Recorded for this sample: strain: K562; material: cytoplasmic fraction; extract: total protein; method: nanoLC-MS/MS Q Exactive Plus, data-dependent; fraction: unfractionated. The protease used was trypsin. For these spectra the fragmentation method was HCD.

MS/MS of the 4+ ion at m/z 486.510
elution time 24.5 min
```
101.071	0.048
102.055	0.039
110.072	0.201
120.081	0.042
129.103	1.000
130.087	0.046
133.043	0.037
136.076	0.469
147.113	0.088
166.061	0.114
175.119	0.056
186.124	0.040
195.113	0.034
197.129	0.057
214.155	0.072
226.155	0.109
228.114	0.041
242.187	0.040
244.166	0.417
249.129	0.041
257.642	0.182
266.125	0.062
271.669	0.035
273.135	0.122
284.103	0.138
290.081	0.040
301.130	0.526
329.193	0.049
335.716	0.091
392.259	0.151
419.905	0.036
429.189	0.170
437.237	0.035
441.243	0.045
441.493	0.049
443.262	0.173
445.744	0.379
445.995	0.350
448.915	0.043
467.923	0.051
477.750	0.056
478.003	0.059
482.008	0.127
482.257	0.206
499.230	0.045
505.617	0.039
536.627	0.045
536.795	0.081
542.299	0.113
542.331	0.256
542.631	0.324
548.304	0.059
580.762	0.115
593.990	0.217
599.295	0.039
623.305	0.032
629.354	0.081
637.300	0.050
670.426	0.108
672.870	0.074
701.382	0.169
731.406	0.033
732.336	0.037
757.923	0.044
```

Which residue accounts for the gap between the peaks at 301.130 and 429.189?
The peaks are 128.059 apart, matching glutamine (Q) with residue mass 128.059.

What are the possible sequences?
#1 YHQIGSGKC(cam)EIKVAQPK | near certain

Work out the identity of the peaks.
147.113 → y(1) +K
244.166 → y(2) +P
443.262 → y(4) +AQ
542.331 → y(5) +V
271.669 → y(5)²⁺
670.426 → y(6) +K
335.716 → y(6)²⁺
392.259 → y(7)²⁺ +I
536.795 → y(9)²⁺ +C(cam)E
629.354 → y(11)²⁺ +GK
419.905 → y(11)³⁺
672.870 → y(12)²⁺ +S
448.915 → y(12)³⁺
701.382 → y(13)²⁺ +G
467.923 → y(13)³⁺
757.923 → y(14)²⁺ +I
505.617 → y(14)³⁺
548.304 → y(15)³⁺ +Q
593.990 → y(16)³⁺ +H
445.744 → y(16)⁴⁺
301.130 → b(2) +YH
429.189 → b(3) +Q
599.295 → b(5) +IG
580.762 → b(10)²⁺
637.300 → b(11)²⁺ +I
129.103 → y(1)-H2O
130.087 → y(1)-NH3
226.155 → y(2)-H2O
273.135 → a(2)
482.008 → prec-H2O⁴⁺
482.257 → prec-NH3⁴⁺
186.124 → internal GK
242.187 → internal IK
266.125 → internal HQ
290.081 → internal C(cam)E
101.071 → imm Q
102.055 → imm E
110.072 → imm H
133.043 → imm C(cam)
136.076 → imm Y
445.995 → y(16)⁴⁺ M+1